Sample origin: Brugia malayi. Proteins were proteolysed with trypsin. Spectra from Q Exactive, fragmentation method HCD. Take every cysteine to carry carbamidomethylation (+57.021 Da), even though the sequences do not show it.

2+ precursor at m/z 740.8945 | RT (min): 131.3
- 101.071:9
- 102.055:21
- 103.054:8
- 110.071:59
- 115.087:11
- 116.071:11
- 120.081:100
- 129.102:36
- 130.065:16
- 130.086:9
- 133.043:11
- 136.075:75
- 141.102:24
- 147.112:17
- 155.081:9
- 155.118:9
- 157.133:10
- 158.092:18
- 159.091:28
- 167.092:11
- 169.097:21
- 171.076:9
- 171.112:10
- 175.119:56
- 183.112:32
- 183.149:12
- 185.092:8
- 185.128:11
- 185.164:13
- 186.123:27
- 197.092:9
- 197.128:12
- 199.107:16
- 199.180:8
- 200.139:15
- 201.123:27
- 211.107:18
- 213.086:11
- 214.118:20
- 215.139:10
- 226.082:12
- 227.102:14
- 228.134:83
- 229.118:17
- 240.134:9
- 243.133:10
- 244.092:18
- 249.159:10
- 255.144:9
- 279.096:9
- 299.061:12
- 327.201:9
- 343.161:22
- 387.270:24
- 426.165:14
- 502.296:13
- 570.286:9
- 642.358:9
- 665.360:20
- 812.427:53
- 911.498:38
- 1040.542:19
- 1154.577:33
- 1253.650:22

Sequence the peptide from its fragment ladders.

Precursor m/z = 740.8945, charge = 2+, neutral mass = 1479.774 Da.

Start at 19.018 (water plus a proton) and follow the y series from the C-terminus:
y1 175.119: +156.101 = R
y3 387.270: +212.151 = possibly L/I + V (order not shown)
y4 502.296: +115.026 = D
y5 665.360: +163.064 = Y
y6 812.427: +147.067 = F
y7 911.498: +99.071 = V
y8 1040.542: +129.044 = E
y9 1154.577: +114.035 = N
y10 1253.650: +99.073 = V
Beyond the last y ion, up to the whole peptide (MH+): 227.13 = possibly A + R, or L/I + N, or Q + V (order not shown)

Take a proton (1.007) as the start and read the b series from the N-terminus:
b2 228.134: +227.127 = possibly A + R, or L/I + N, or Q + V (order not shown)
b3 327.201: +99.067 = V
b5 570.286: +243.085 = possibly D + Q, or E + N, or G + W (order not shown)

Partial sequence: <227.127>VNEVFYD<212.151>R.

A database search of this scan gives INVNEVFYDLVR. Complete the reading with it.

IN accounts for the 227.127 gap (calc. 227.127).
LV accounts for the 212.151 gap (calc. 212.152).
Peptide mass: 1479.772 Da (calculated).

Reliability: confident, 99%
Peak assignments:
  102.055 immonium E
  120.081 immonium F
  136.075 immonium Y
  158.092 y1-NH3
  175.119 y1
  186.123 NV-CO internal
  200.139 a2
  201.123 EV-CO internal
  211.107 b2-NH3
  214.118 NV internal
  226.082 NE-H2O internal
  228.134 b2
  229.118 EV internal
  244.092 NE internal
  279.096 YD internal
  327.201 b3
  343.161 VNE internal
  387.270 y3
  426.165 FYD internal
  502.296 y4
  570.286 b5
  665.360 y5
  812.427 y6
  911.498 y7
  1040.542 y8
  1154.577 y9
  1253.650 y10